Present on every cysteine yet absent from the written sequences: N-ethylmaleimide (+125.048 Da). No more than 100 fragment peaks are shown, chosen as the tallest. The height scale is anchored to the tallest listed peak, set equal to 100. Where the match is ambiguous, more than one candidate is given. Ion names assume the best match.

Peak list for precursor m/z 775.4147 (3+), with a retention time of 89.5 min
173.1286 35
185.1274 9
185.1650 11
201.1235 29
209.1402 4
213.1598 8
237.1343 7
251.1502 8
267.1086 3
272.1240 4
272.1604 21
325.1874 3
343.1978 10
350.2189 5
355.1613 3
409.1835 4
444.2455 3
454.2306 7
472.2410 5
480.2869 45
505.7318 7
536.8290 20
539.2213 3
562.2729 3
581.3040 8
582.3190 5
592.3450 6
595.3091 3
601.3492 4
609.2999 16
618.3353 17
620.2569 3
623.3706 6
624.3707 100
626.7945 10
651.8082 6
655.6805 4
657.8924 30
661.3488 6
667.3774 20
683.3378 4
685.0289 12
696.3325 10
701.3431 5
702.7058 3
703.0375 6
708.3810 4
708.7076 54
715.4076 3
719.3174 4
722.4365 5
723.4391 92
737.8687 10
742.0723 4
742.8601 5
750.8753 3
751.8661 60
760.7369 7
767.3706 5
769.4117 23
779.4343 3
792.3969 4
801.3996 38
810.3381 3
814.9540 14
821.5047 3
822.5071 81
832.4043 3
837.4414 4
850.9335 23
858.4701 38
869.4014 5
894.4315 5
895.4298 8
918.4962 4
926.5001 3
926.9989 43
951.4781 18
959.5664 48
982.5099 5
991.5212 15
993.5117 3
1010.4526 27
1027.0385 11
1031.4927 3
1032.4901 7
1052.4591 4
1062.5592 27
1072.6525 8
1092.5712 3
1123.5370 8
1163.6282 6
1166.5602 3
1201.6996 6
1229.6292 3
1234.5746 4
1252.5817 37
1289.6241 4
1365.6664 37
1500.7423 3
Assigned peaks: 624.3707 y5; 723.4391 y6; 822.5071 y7; 751.8661 b14^2; 708.7076 y19^3; 959.5664 y8; 480.2869 y8^2; 926.9989 y16^2; 858.4701 y15^2; 801.3996 b15^2; 1252.5817 b12; 1365.6664 b13; 173.1286 a2; 657.8924 y11^2; 201.1235 b2; 1010.4526 b10; 1062.5592 y19^2; 850.9335 b16^2; 769.4117 parent-18^3; 272.1604 b3; 536.8290 y9^2; 609.2999 b6; 991.5212 y17^2; 814.9540 y14^2; 685.0289 y18^3; 1027.0385 y18^2; 343.1978 b4; 696.3325 b7; 626.7945 b12^2; 185.1274 y1; 1072.6525 y9; 895.4298 b9; 581.3040 a6; 251.1502 IH internal; 1123.5370 b11; 237.1343 HV internal; 505.7318 b10^2; 454.2306 b5-18; 1201.6996 y10; 592.3450 y10-18^2; 982.5099 y17-18^2; 767.3706 b8; 472.2410 b5; 742.8601 b14-18^2; 350.2189 IHV internal; 1234.5746 b12-18; 601.3492 y10^2; 209.1402 HV-28 internal; 409.1835 AAEH internal; 683.3378 b13^2; 792.3969 b15-18^2; 272.1240 AAE internal; 715.4076 y12^2; 562.2729 b11^2; 779.4343 y13^2; 267.1086 EH internal; 325.1874 b4-18; 444.2455 a5
Top hit: TVAAEHSAQDLEIHVVPTLQR(+10) 99%
Modified residues: a heavy SILAC label on R21
Formula: C94[13C]6H164N26[15N]4O33
Calculated monoisotopic mass: 2323.2160 Da
Mass error: +2.7 ppm
Share of listed intensity explained: 83%
Cleavages seen: 16 of 20
Protein match: Serine/threonine-protein phosphatase PP2A 65 kDa regulatory subunit (Pp2A-29B, P36179)
Precursor neutral mass: 2323.222 Da

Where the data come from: Sample organism: Drosophila melanogaster. Proteins were subjected to digestion with trypsin. Fragment spectra were generated by HCD and measured on Q Exactive Plus.